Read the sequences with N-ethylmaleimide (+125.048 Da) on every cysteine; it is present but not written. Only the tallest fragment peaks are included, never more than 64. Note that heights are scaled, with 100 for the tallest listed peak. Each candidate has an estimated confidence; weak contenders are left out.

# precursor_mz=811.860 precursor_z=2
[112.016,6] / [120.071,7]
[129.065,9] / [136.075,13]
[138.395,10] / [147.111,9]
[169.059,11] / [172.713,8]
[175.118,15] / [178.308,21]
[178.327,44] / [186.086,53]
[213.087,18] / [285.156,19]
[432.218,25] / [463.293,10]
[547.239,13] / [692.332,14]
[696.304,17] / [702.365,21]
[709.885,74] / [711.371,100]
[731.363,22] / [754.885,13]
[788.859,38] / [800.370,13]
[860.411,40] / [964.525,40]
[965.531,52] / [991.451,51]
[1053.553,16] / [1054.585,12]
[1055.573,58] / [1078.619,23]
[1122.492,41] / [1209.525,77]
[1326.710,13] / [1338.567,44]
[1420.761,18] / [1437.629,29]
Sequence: GQVESMMEALDQER
Estimated probability: 0.99
Competing matches: none close
Elemental formula: C64H107N19O26S2 | Calculated mass: 1621.7076 Da | Explained intensity: 39% | Order not shown by the fragments: G1-Q2, A9-L10, Q12-E13
Assignments:
ion	m/z
b2-NH3	169.059
y1	175.118
b2	186.086
b3	285.156
y3	432.218
y4	547.239
y6	731.363
y7	860.411
y8	991.451
y9	1122.492
y10	1209.525
y11	1338.567
y12	1437.629

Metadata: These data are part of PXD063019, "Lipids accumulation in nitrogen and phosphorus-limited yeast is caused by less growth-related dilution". The study covers Yarrowia lipolytica and Rhodotorula toruloides. Conditions of this sample: strain: IFO0880; material: cells; method: label-free data-dependent acquisition, Orbitrap Fusion Lumos. Peptides were generated by digestion with trypsin. Fragmentation type: HCD.